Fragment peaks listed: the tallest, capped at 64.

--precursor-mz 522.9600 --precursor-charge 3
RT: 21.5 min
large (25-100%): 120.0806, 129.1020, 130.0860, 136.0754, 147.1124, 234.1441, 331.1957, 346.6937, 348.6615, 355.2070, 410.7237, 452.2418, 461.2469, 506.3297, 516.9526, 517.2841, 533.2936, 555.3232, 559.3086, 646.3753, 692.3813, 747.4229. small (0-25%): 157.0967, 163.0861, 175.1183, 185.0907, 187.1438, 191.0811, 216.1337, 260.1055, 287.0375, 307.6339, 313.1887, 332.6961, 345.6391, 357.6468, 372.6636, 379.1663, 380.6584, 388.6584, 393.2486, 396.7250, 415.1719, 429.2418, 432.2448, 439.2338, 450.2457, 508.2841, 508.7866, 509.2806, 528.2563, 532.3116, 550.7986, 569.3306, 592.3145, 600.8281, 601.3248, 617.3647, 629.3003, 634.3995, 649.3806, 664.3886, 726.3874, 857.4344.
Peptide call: [+43.0058]-LRIEHQTITTPSK, 90%
Calculated mass: 1565.8526 Da
Error: +3.6 ppm
Matched intensity: 57%
Protein match: Replication factor C subunit 3 (RFC3, P40938)
Observed mass: 1565.858 Da
Order not fixed by the main ion series: R2-E4
Fragment assignments: 129.1020 is a1+; 130.0860 is y1-NH3+; 147.1124 is y1+; 157.0967 is b1+; 185.0907 is internal-PS; 216.1337 is y2-H2O+; 234.1441 is y2+; 313.1887 is y3-H2O+; 331.1957 is y3+; 346.6937 is b5++; 410.7237 is b6++; 429.2418 is y8-H2O++; 432.2448 is y4+; 452.2418 is b7-H2O++; 461.2469 is b7++; 508.7866 is b8-H2O++; 509.2806 is b8-NH3++; 516.9526 is p-H2O+++; 517.2841 is p-NH3+++; 533.2936 is y5+; 555.3232 is b4+; 559.3086 is b9-H2O++; 646.3753 is y6+; 664.3886 is a5+; 692.3813 is b5+; 747.4229 is y7+

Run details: Material from Homo sapiens was analysed. The sample: run type: fraction series; strain: HEK293; material: cells; dose: 1 mg peptide; fraction: 06. The digestion used trypsin. The fragments were produced by HCD.